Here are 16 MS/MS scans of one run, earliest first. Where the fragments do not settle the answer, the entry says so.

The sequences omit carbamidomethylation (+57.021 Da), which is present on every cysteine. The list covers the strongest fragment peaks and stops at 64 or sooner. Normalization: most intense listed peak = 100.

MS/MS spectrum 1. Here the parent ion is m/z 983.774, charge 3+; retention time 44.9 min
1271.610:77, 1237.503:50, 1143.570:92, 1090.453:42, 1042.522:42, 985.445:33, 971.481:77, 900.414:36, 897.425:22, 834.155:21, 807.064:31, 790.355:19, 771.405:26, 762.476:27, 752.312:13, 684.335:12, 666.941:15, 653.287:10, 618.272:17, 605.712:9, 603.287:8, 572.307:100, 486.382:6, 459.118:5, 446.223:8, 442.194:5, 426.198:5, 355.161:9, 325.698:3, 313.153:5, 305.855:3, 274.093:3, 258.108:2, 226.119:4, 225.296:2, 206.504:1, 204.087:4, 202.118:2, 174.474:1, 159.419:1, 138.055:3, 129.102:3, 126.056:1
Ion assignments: 572.307: y5 | 771.405: y7 +AQ | 971.481: y9 +AE | 1042.522: y10 +A | 1143.570: y11 +T | 1271.610: y13 +GA | 446.223: b4 | 618.272: b6 +GD | 790.355: b8 +TA | 1090.453: b11 +QGD | 1237.503: b12 +M(+15.99) | 129.102: y1-H2O | 900.414: b9-H2O | 226.119: int(QP) | 258.108: int(QE) | 313.153: int(PSQ) | 355.161: int(PQE) | 426.198: int(EAQP) | 442.194: int(PSQE)
Match: KTTN(+0.98)GDTAQGDM(+15.99)PSQEGATAAEAQPQEAK (prob. 85%)
Order not shown by the fragments: K1-N4, G5-D6, T7-A8, Q9-D11, P13-E16, G17-A18, A21-E22, A23-Q24, P25-K29

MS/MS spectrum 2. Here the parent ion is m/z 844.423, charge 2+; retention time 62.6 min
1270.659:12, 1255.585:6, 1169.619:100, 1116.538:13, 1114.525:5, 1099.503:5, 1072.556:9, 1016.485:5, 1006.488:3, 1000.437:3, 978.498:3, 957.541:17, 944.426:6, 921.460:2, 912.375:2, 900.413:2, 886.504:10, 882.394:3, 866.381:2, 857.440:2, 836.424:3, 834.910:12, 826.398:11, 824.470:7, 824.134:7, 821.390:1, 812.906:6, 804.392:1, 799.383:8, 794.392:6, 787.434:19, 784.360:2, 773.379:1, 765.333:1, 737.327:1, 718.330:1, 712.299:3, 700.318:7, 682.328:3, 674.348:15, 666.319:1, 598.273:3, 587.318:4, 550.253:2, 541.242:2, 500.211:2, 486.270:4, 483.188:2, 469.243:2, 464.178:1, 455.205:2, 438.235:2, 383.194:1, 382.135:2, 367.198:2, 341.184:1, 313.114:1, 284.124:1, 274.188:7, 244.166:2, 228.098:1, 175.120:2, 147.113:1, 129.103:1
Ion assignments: 175.120: y1 +R | 274.188: y2 +V | 486.270: y4 +PD | 587.318: y5 +T | 674.348: y6 +S | 787.434: y7 +I | 886.504: y8 +V | 957.541: y9 +A | 1169.619: y11 +PD | 1270.659: y12 +T | 900.413: b10 | 469.243: y4-NH3 | 313.114: b4-NH3 | 500.211: b6-H2O | 882.394: b10-H2O | 834.910: parent-H2O++ | 284.124: int(PDA) | 383.194: int(PDAV)
Match: QGSGSTPDAVISTPDVR isolated at M+1 (prob. 99%)
Order not shown by the fragments: Q1-S5, P7-D8, P14-D15

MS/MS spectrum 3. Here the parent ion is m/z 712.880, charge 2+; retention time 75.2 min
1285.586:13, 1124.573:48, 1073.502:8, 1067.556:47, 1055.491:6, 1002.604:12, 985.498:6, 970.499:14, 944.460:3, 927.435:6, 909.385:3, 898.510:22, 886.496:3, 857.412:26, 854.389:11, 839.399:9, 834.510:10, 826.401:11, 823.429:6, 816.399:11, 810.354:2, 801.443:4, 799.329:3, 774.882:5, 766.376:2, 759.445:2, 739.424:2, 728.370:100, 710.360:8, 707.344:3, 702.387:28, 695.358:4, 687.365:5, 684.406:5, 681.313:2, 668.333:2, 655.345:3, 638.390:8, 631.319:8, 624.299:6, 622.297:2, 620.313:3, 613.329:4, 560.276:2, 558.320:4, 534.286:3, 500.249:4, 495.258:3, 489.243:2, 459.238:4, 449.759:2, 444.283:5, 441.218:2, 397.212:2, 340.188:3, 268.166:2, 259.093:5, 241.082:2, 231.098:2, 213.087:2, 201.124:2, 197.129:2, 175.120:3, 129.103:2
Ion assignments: 175.120: y1 +R | 489.243: y5 | 560.276: y6 +A | 631.319: y7 +A | 728.370: y8 +P | 857.412: y9 +E | 970.499: y10 +L | 1067.556: y11 +P | 1124.573: y12 +G | 201.124: b2 +IS | 710.360: y8-H2O | 839.399: y9-H2O | 268.166: int(GPL) | 340.188: int(PLE) | 397.212: int(GPLE)
Match: ISVGPLEPAAGAGER isolated at M+1 (prob. 99%)
Order not shown by the fragments: I1-S2, G11-E14

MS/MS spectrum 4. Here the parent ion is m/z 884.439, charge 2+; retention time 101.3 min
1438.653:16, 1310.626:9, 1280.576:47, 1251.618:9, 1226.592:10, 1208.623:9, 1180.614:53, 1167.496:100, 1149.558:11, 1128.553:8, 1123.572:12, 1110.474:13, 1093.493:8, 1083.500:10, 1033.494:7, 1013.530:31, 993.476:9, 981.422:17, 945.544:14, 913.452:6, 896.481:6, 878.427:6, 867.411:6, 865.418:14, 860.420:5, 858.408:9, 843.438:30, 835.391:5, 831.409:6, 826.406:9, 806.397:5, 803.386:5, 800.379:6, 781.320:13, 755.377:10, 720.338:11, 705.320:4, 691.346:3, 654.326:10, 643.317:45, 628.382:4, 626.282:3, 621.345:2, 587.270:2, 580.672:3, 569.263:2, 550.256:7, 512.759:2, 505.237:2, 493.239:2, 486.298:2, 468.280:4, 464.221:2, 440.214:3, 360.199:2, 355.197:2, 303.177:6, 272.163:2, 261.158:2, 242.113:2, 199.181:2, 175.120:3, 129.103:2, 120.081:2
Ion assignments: 175.120: y1 +R | 303.177: y2 +Q | 505.237: y4 +SD | 755.377: y6 +HI | 826.406: y7 +A | 913.452: y8 +S | 1123.572: y10 +PI | 1180.614: y11 +G | 272.163: b3 +TAV | 1149.558: b11 | 569.263: b5-H2O | 626.282: b6-H2O
Match: TAVWEGPISAHISDQR isolated at M+1 (prob. 90%)
Order not shown by the fragments: T1-V3, W4-E5, P7-I8, S13-D14

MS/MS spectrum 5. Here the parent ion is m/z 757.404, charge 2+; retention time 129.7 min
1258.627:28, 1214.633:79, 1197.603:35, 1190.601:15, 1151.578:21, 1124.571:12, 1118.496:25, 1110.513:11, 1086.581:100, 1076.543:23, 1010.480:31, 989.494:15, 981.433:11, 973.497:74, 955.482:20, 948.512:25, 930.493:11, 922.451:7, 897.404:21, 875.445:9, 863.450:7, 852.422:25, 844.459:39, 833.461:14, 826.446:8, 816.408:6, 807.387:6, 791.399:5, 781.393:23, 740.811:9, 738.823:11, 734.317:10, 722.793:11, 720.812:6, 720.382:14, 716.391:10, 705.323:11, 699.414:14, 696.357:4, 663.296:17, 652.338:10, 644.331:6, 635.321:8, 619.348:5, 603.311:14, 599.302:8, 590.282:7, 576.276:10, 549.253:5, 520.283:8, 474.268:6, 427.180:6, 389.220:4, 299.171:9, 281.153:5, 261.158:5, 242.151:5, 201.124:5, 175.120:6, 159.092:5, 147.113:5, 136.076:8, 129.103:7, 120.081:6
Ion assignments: 175.120: y1 +R | 474.268: y4 +LEG | 603.311: y5 +E | 716.391: y6 +L | 844.459: y7 +Q | 973.497: y8 +E | 1086.581: y9 +L | 1214.633: y10 +Q | 299.171: b3 +NAL | 826.446: y7-H2O | 955.482: y8-H2O | 1197.603: y10-NH3 | 242.151: int(LQ)
Match: NALQLEQLELEGR isolated at M+1 (prob. 98%)
Order not shown by the fragments: N1-L3, L10-G12

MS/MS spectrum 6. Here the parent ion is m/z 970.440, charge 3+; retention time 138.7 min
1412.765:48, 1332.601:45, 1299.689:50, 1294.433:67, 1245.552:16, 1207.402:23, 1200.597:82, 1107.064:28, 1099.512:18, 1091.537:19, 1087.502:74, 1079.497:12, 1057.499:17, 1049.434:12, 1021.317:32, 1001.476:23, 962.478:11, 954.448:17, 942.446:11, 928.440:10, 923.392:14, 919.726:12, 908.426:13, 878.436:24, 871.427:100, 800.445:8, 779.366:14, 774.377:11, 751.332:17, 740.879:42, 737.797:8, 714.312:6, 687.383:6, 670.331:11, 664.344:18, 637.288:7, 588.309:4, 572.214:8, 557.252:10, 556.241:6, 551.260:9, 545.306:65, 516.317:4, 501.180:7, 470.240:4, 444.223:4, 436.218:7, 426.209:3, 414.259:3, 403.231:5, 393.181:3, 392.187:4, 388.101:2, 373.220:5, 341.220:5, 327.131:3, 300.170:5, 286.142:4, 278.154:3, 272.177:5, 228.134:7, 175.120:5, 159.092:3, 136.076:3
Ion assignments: 175.120: y1 +R | 545.306: y5 | 774.377: y7 +ND | 871.427: y8 +P | 436.218: y8++ | 1087.502: y10 +DT | 1332.601: y13 +SSA | 286.142: b3 +LGD | 327.131: int(PND) | 136.076: immonium Y | 159.092: immonium W
Match: LGDWYSQVHDCLTSSADTPNDPTTAR isolated at M+2 (prob. 90%)
Order not shown by the fragments: L1-D3, W4-T13, S14-A16, D17-T18, N20-D21, P22-A25

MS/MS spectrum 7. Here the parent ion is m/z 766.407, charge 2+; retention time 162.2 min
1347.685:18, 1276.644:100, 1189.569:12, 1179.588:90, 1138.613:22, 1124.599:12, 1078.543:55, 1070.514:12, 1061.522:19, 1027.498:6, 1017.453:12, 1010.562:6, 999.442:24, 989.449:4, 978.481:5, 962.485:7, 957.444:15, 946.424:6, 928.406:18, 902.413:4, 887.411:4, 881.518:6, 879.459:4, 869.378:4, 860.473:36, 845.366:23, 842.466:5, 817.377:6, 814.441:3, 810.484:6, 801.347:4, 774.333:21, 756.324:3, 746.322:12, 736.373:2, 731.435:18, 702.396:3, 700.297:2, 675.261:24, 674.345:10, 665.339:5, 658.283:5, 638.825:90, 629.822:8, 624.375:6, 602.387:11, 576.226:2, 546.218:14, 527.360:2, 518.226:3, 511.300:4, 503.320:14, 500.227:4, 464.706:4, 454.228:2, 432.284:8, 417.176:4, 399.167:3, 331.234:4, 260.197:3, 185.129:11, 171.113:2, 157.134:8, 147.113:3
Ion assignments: 147.113: y1 +K | 260.197: y2 +L | 331.234: y3 +A | 432.284: y4 +T | 503.320: y5 +A | 602.387: y6 +V | 731.435: y7 +E | 860.473: y8 +E | 1078.543: y9 +W(+31.99) | 1179.588: y10 +T | 1276.644: y11 +P | 638.825: y11++ | 1347.685: y12 +A | 674.345: y12++ | 185.129: b2 +AL | 842.466: y8-H2O | 1061.522: y9-NH3 | 629.822: y11-H2O++ | 665.339: y12-H2O++ | 157.134: a2 | 171.113: int(VA) | 399.167: int(PTW(+31.99)-H2O) | 417.176: int(PTW(+31.99)) | 546.218: int(PTW(+31.99)E) | 675.261: int(PTW(+31.99)EE) | 774.333: int(PTW(+31.99)EEV)
Match: ALAPTW(+31.99)EEVATALK (prob. 90%)
Order not shown by the fragments: A1-L2

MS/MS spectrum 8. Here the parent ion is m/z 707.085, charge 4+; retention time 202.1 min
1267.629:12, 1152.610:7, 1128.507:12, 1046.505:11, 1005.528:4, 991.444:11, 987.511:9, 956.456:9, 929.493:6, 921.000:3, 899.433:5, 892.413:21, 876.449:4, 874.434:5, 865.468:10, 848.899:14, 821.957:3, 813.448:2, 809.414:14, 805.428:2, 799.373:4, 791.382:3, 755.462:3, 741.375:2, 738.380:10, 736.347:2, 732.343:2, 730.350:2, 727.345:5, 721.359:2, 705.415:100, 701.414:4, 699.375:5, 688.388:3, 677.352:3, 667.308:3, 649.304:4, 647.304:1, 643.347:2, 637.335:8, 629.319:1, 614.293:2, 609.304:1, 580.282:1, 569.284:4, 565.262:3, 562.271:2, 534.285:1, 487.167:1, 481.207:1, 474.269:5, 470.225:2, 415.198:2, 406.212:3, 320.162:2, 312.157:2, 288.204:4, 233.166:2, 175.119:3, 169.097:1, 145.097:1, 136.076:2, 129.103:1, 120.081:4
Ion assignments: 406.212: y3 +CVK | 569.284: y4 +Y | 732.343: y5 +Y | 991.444: y7 +VC | 1128.507: y8 +H | 614.293: y9++ +V | 848.899: y13++ | 169.097: b2 +PA | 580.282: b5 +YTF | 667.308: b6 +S | 129.103: y1-H2O | 727.345: y11-NH3++ | 791.382: y12-H2O++ | 415.198: b4-H2O | 562.271: b5-H2O | 649.304: b6-H2O | 120.081: immonium F | 136.076: immonium Y
Match: PAYTFSVSEFPEKDVHVCYYCVK (prob. 90%)
Peptide ends: one end was not made by the enzyme; Order not shown by the fragments: P1-A2, Y3-F5, V7-F10, P11-D14, V17-C18, C21-K23

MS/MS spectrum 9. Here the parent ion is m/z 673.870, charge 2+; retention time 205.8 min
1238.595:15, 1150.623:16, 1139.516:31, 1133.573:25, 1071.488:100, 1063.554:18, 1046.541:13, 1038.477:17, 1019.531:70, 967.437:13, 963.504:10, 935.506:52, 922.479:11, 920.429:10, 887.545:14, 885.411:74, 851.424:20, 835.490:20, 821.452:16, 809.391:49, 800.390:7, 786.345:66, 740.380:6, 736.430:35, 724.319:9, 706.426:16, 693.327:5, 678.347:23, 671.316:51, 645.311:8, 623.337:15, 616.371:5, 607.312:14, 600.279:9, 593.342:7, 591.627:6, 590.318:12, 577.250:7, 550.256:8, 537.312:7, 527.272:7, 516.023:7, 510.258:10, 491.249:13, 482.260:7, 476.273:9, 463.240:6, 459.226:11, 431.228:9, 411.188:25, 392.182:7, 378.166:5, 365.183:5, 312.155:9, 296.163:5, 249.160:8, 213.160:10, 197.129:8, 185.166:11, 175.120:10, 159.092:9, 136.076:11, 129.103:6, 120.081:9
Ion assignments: 476.273: y4 | 607.312: y5 +M | 678.347: y6 +A | 809.391: y7 +M | 922.479: y8 +L | 1019.531: y9 +P | 1133.573: y10 +N | 213.160: b2 +IV | 129.103: y1-H2O | 185.166: a2 | 645.311: int(PLMAMT)
Match: IVNPLMAMTIDK isolated at M+1 (prob. 99%)
Order not shown by the fragments: I1-V2, T9-K12

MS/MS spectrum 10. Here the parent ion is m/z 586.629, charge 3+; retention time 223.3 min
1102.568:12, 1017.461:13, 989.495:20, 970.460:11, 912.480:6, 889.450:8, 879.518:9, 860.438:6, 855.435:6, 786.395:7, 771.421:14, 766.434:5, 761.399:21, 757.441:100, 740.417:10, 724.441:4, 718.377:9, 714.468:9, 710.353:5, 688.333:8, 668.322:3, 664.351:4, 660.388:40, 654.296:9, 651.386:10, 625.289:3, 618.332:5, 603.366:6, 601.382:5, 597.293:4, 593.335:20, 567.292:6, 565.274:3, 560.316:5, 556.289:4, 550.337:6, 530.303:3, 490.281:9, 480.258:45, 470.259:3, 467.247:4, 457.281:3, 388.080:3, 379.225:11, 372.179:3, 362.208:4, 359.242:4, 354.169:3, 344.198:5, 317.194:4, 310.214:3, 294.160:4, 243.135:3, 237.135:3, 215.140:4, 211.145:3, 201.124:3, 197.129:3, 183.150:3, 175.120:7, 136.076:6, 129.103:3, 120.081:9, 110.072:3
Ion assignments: 175.120: y1 +R | 317.194: y3 +AA | 480.258: y4 +Y | 593.335: y5 +I | 740.417: y6 +F | 855.435: y7 +D | 970.460: y8 +D | 688.333: b6 | 1017.461: b9 +VDD | 120.081: immonium F | 136.076: immonium Y
Match: AKVEEMVDDFIYAAR isolated at M+1 (prob. 99%)
Order not shown by the fragments: A1-M6

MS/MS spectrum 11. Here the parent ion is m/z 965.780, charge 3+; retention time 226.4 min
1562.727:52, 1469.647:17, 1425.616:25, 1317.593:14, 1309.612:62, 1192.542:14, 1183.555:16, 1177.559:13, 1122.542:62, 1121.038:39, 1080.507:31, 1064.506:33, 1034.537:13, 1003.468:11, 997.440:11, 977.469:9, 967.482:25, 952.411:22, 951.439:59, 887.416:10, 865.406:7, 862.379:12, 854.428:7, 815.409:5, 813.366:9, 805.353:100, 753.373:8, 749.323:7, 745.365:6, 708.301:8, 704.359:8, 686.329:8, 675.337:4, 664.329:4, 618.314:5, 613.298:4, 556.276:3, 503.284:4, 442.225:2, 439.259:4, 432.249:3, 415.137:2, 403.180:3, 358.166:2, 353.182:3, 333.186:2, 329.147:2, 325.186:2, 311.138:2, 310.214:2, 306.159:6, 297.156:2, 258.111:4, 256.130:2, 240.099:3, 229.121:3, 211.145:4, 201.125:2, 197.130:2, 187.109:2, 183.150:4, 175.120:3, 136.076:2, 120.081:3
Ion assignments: 175.120: y1 +R | 306.159: y2 +M | 708.301: y6 | 805.353: y7 +P | 403.180: y7++ | 1425.616: y13 | 187.109: b2 +SV | 256.130: b3-H2O | 1034.537: b11-H2O | 120.081: immonium F
Match: SVSVSPHASSLAMDVGDMGLFPGETDMR isolated at M+2 (prob. 90%)
Order not shown by the fragments: S1-V2, S3-V15, G16-F21, G23-D26

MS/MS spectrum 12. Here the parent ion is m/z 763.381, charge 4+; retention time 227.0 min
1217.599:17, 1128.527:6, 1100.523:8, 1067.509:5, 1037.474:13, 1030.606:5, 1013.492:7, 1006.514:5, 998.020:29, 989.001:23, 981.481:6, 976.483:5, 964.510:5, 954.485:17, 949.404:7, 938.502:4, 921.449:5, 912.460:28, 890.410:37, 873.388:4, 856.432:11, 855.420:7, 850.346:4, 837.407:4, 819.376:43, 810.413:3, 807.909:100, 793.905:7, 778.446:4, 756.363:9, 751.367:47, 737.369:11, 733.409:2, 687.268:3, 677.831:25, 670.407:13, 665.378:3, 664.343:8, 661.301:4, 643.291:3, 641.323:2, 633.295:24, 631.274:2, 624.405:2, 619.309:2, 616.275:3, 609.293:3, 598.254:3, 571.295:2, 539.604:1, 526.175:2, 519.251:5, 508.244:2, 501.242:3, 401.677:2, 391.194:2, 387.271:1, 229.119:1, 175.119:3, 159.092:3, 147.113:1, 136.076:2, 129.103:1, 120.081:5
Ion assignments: 175.119: y1 +R | 391.194: y3 +TD | 519.251: y4 +Q | 633.295: y5 +N | 819.376: y6 +W | 890.410: y7 +A | 1037.474: y8 +F | 1217.599: b11 | 609.293: b11++ | 677.831: b12++ +H | 751.367: b13++ +F | 501.242: b13+++ | 807.909: b14++ +L | 856.432: b15++ +P | 571.295: b15+++ | 616.275: y5-NH3 | 401.677: y6-NH3++ | 873.388: y7-NH3 | 954.485: b17-H2O++ | 998.020: b18-H2O++ | 120.081: immonium F | 159.092: immonium W
Match: LTNRPSTSTQMHFLPLTSFAWNQTDR isolated at M+1 (prob. 90%)
Order not shown by the fragments: L1-M11, L16-S18, T24-D25

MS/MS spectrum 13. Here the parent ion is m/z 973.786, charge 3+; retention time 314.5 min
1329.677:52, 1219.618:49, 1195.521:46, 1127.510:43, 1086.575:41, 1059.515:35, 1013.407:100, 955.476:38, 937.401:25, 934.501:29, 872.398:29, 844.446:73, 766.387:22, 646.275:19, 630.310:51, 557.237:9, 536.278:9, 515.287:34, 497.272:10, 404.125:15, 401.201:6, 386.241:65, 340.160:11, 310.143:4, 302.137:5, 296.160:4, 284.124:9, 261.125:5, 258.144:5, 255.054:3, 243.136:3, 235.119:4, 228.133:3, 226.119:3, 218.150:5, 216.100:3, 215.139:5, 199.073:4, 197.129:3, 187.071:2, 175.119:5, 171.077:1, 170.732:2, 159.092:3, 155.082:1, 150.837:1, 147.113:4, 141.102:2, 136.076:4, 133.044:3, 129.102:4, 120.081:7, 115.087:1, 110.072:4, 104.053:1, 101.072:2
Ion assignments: 147.113: y1 +K | 218.150: y2 +A | 386.241: y4 +PA | 515.287: y5 +E | 258.144: y5++ | 630.310: y6 +D | 844.446: y8 +TL | 1086.575: y10 +LE | 1329.677: y12 +EN | 261.125: b2 +YP | 1013.407: b8 | 129.102: y1-H2O | 497.272: y5-H2O | 955.476: y9-H2O | 1195.521: b10-H2O | 197.129: int(TL-H2O) | 215.139: int(TL) | 228.133: int(NL) | 243.136: int(LE) | 340.160: int(PNQ) | 404.125: int(CEN) | 101.072: immonium Q | 104.053: immonium M | 133.044: immonium C(cam) | 136.076: immonium Y
Match: YPNQYESMISTLCENLETLDEPAAK isolated at M+3 (prob. 90%)
Order not shown by the fragments: Y1-P2, N3-M8, I9-C13, E14-N15, L16-E17, T18-L19, P22-A23

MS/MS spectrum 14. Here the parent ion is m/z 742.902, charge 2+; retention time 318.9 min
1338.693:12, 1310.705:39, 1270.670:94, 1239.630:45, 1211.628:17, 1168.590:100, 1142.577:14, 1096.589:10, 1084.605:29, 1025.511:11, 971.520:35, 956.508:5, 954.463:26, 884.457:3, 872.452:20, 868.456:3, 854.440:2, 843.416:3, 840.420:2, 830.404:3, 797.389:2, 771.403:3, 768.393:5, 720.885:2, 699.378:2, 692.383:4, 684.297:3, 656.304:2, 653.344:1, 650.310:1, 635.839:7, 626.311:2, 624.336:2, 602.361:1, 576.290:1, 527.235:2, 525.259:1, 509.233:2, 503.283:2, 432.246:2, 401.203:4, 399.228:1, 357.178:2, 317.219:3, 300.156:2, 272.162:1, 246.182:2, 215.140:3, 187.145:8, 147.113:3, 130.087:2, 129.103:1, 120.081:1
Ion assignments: none
Match: no reliable match

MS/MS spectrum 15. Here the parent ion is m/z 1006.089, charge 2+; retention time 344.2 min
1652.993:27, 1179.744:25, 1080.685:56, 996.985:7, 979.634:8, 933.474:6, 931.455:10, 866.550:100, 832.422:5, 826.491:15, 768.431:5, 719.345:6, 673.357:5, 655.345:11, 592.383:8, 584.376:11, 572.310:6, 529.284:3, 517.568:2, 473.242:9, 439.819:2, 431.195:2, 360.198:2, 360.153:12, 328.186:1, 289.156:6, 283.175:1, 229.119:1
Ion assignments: 584.376: y5 | 866.550: y8 +PGK | 979.634: y9 +I | 1080.685: y10 +T | 1179.744: y11 +V | 826.491: y15++ | 289.156: b2 +(+27.99)-FL | 360.198: b3 +A | 719.345: b6 +PFD | 832.422: b7 +L | 229.119: int(DL) | 283.175: int(PGK) | 328.186: int(DLV) | 431.195: int(APFD) | 473.242: int(PFDL) | 572.310: int(PFDLV) | 592.383: int(PGKPLV) | 673.357: int(PFDLVT)
Match: (+27.99)-FLAPFDLVTIPGKPLVQK (prob. 35%)

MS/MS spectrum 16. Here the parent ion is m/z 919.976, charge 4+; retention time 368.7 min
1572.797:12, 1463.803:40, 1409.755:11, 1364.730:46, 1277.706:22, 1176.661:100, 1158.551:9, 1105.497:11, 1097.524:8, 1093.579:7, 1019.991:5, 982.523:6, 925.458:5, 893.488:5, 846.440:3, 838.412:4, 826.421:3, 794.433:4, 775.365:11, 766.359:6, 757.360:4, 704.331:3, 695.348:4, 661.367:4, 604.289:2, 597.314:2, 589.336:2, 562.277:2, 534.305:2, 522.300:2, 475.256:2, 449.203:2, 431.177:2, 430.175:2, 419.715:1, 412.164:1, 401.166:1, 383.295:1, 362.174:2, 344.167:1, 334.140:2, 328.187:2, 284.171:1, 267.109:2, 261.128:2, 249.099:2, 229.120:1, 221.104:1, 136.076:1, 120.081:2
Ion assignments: 284.171: y2 +HK | 328.187: y8+++ | 1176.661: y10 +PP | 1277.706: y11 +T | 1364.730: y12 +S | 1463.803: y13 +V | 1572.797: y29++ | 261.128: b2 +LM(+15.99) | 362.174: b3 +T | 475.256: b4 +L | 704.331: b7 +GGD | 775.365: b8 +A | 344.167: b3-H2O | 757.360: b8-H2O | 925.458: b10-CH4SO | 229.120: int(DL) | 401.166: int(DAVD) | 449.203: int(SFVD) | 695.348: int(PPLHSY) | 120.081: immonium F | 136.076: immonium Y
Match: LM(+15.99)TLGGDAVDDAITYSFVDLVVSTPPLHSYVVHK isolated at M+1 (prob. 90%)
Order not shown by the fragments: L1-M2, G6-D7, V9-V21, L27-V32, H33-K34

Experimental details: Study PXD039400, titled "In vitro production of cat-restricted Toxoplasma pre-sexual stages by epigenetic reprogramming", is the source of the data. Organisms in this study: Homo sapiens and Toxoplasma gondii RH. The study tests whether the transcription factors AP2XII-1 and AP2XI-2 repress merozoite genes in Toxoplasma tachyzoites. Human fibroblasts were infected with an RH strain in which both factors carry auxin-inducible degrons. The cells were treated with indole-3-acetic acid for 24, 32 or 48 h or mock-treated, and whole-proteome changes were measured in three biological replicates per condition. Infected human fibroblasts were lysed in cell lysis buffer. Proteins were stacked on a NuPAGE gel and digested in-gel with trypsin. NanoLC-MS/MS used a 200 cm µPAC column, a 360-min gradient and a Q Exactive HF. The digestion used trypsin. The measurements were made on Q Exactive HF.